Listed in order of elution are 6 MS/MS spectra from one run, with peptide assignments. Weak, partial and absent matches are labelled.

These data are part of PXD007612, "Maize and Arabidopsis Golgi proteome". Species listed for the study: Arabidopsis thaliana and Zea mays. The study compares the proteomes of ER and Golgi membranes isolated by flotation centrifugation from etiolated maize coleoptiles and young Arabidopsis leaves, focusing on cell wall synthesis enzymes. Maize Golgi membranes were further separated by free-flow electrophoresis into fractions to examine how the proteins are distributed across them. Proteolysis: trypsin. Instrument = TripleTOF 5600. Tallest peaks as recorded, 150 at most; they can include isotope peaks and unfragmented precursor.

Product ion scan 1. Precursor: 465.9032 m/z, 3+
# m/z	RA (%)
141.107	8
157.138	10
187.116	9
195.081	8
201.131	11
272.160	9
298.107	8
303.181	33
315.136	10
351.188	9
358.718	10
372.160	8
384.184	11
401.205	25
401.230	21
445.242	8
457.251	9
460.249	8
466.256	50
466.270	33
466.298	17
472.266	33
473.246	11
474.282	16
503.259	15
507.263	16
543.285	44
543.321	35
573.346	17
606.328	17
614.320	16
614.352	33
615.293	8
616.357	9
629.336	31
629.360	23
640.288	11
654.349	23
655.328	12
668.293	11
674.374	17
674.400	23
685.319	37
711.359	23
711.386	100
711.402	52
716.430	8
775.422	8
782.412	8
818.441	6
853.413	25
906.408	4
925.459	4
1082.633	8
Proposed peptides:
1) LADEGQAPAAAPER	moderate
2) LADAGQEPAAAPER	very low
More than one peptide fits the precursor and some of the fragments.
Neutral mass: 1394.688 Da
Interpreted peaks, assuming the first: 401.21 -> y3; 472.27 -> y4; 543.29 -> y5; 614.32 -> y6; 711.39 -> y7; 782.41 -> y8; 685.32 -> b7; 853.41 -> b9; 384.18 -> y3-NH3; 668.29 -> b7-NH3; 906.41 -> b10-H2O; 157.14 -> a2; 272.16 -> a3; 315.14 -> int(EGQ)

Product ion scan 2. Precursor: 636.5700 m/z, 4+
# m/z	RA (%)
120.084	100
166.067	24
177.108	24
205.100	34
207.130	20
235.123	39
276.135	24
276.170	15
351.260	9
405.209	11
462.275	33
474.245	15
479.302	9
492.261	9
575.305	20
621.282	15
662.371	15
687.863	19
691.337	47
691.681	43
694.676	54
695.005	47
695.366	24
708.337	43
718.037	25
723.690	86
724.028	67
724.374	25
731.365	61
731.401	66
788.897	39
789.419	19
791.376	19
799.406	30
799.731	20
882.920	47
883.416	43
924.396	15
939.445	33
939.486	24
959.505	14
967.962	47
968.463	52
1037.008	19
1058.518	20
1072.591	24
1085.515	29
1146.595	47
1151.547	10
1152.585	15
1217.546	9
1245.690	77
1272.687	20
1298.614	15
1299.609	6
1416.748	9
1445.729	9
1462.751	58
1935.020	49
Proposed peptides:
1) FGAVPHGLSTDSEVAQREAESISR	very high
Monoisotopic mass: 2542.2412 Da
Neutral mass: 2542.251 Da
Interpreted peaks: 462.28 -> y4; 662.37 -> y6; 791.38 -> y7; 474.25 -> y8²⁺; 1146.60 -> y10; 1245.69 -> y11; 687.86 -> y12²⁺; 731.37 -> y13²⁺; 788.90 -> y14²⁺; 882.92 -> y16²⁺; 939.45 -> y17²⁺; 1935.02 -> y18; 967.96 -> y18²⁺; 691.34 -> y19³⁺; 799.41 -> y23³⁺; 205.10 -> b2; 276.14 -> b3; 1298.61 -> b13; 694.68 -> b20³⁺; 723.69 -> b21³⁺; 1058.52 -> y9-NH3; 959.51 -> y18-NH3²⁺; 1151.55 -> b12-H2O; 120.08 -> a1; 177.11 -> a2; 207.13 -> int(PH-CO); 235.12 -> int(PH); 492.26 -> int(PHGLS); 691.68 -> y19³⁺ 13C; 695.01 -> b20³⁺ 13C; 724.03 -> b21³⁺ 13C; 724.37 -> b21³⁺ 13C2; 799.73 -> y23³⁺ 13C; 883.42 -> y16²⁺ 13C; 968.46 -> y18²⁺ 13C; 1299.61 -> b13 13C

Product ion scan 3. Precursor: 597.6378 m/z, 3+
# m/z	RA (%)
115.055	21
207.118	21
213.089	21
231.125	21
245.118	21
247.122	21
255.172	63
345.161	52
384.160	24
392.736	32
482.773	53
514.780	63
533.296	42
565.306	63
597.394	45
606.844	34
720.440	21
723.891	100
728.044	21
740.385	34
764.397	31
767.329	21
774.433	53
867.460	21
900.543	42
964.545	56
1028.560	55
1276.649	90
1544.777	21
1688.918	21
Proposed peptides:
1) GGETGIFTPM[Oxidation]HM[Oxidation]VLLR	high
Monoisotopic mass: 1789.8855 Da
Neutral mass: 1789.892 Da
Interpreted peaks: 392.74 -> y6²⁺; 1028.56 -> y8; 514.78 -> y8²⁺; 565.31 -> y9²⁺; 1276.65 -> y10; 723.89 -> y12²⁺; 774.43 -> y13²⁺; 867.46 -> y15²⁺; 115.06 -> b2; 964.55 -> y8-CH4SO; 384.16 -> b5-H2O

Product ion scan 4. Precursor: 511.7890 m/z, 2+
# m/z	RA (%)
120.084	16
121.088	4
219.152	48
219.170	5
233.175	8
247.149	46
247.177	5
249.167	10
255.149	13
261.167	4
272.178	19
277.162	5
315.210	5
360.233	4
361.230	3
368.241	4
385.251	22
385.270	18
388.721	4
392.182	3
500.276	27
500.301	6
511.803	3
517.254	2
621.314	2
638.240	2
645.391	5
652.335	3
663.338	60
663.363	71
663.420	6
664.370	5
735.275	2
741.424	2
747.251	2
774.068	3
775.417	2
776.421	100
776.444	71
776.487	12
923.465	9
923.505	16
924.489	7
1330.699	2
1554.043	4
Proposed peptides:
1) VFIYDLPR	very high
Monoisotopic mass: 1021.5597 Da
Neutral mass: 1021.563 Da
Interpreted peaks: 272.18 -> y2; 385.25 -> y3; 500.28 -> y4; 663.34 -> y5; 776.42 -> y6; 388.72 -> y6²⁺; 923.51 -> y7; 247.15 -> b2; 360.23 -> b3; 255.15 -> y2-NH3; 368.24 -> y3-NH3; 219.15 -> a2; 392.18 -> int(IYD); 120.08 -> imm. F; 121.09 -> imm. F 13C

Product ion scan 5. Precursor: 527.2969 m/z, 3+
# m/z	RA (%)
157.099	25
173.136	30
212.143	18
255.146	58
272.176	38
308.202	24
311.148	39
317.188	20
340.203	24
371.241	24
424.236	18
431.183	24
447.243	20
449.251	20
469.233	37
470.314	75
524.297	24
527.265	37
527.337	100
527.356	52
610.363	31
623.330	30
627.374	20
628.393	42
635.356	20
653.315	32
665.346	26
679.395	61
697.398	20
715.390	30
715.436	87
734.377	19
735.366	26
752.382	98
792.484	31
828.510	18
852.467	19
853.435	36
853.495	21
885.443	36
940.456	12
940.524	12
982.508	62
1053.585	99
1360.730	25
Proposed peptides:
1) SPPIEEVISTGVVPR	very high
Monoisotopic mass: 1578.8617 Da
Neutral mass: 1578.869 Da
Interpreted peaks: 272.18 -> y2; 371.24 -> y3; 470.31 -> y4; 628.39 -> y6; 715.39 -> y7; 828.51 -> y8; 524.30 -> b5; 653.32 -> b6; 752.38 -> b7; 1053.59 -> b10; 255.15 -> y2-NH3; 610.36 -> y6-H2O; 697.40 -> y7-H2O; 734.38 -> b7-H2O; 157.10 -> a2; 308.20 -> int(PPI); 469.23 -> int(PIEE)

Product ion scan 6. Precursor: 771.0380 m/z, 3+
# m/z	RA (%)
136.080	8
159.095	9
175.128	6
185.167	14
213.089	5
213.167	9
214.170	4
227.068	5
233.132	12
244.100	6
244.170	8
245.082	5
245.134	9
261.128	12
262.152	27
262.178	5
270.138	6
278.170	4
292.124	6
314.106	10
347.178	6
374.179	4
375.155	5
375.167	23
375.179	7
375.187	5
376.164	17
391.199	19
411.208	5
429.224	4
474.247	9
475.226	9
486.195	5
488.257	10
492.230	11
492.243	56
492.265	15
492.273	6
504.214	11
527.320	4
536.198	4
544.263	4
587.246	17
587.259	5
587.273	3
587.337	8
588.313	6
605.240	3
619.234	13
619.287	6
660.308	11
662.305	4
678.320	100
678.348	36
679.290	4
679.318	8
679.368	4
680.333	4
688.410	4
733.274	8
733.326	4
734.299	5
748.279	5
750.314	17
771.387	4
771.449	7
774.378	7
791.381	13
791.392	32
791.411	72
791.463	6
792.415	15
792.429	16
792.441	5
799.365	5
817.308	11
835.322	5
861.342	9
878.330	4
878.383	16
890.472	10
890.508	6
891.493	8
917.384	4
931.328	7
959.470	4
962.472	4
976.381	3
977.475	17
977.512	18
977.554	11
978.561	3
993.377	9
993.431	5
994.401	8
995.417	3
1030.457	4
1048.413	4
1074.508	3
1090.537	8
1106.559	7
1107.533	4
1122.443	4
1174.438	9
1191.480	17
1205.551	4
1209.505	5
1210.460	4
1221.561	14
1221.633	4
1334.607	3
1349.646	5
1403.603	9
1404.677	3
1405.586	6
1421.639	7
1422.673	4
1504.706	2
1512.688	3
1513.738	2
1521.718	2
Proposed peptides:
1) LVPYNPDYQDESVLWTESR	very high
Monoisotopic mass: 2310.0804 Da
Neutral mass: 2310.092 Da
Interpreted peaks: 262.15 -> y2; 391.20 -> y3; 492.24 -> y4; 678.32 -> y5; 791.41 -> y6; 890.47 -> y7; 977.51 -> y8; 1106.56 -> y9; 1221.56 -> y10; 1349.65 -> y11; 1512.69 -> y12; 213.17 -> b2; 587.34 -> b5; 962.47 -> b8; 1090.54 -> b9; 1205.55 -> b10; 1334.61 -> b11; 1421.64 -> b12; 245.13 -> y2-NH3; 374.18 -> y3-NH3; 474.25 -> y4-H2O; 475.23 -> y4-NH3; 660.31 -> y5-H2O; 774.38 -> y6-NH3; 959.47 -> y8-H2O; 1403.60 -> b12-H2O; 185.17 -> a2; 213.09 -> int(PD); 227.07 -> int(DE-H2O); 233.13 -> int(PY-CO); 245.08 -> int(DE); 261.13 -> int(PY); 375.17 -> int(PYN); 504.21 -> int(PDYQ); 536.20 -> int(YQDE); 587.25 -> int(PYNPD); 619.23 -> int(PDYQD); 748.28 -> int(PDYQDE); 750.31 -> int(PYNPDY); 159.10 -> imm. W; 679.32 -> y5 13C; 680.33 -> y5 13C2; 792.42 -> y6 13C